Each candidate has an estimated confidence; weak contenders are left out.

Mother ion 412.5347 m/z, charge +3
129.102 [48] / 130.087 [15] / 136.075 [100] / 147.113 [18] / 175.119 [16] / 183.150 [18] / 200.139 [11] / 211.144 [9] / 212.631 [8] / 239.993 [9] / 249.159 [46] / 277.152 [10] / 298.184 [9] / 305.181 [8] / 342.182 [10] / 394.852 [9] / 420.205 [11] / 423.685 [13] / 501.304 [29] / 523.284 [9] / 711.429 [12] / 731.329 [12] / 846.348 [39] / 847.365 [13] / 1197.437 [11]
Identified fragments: y1 = 147.113 | y3 = 305.181 | y4 = 420.205 | y7 = 731.329 | y8 = 846.348 | y8^2 = 423.685 | b2 = 277.152 | y1-H2O = 129.102 | y1-NH3 = 130.087 | y2-H2O = 200.139 | a2 = 249.159 | Y immonium = 136.075
Possible identities:
* LYIDSSHDSAK (prob. 99%)
Mods: none
Molecular formula: C53H82N14O20
Theoretical neutral mass: 1234.5830 Da
Explained intensity: 67%
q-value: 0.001
Precursor neutral mass: 1234.582 Da
Stretches of unproven order: L1-Y2, S5-H7, S9-A10

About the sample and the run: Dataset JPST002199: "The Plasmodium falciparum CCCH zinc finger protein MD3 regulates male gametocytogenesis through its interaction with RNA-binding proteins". Enzyme: trypsin. The peptide ions were fragmented by HCD.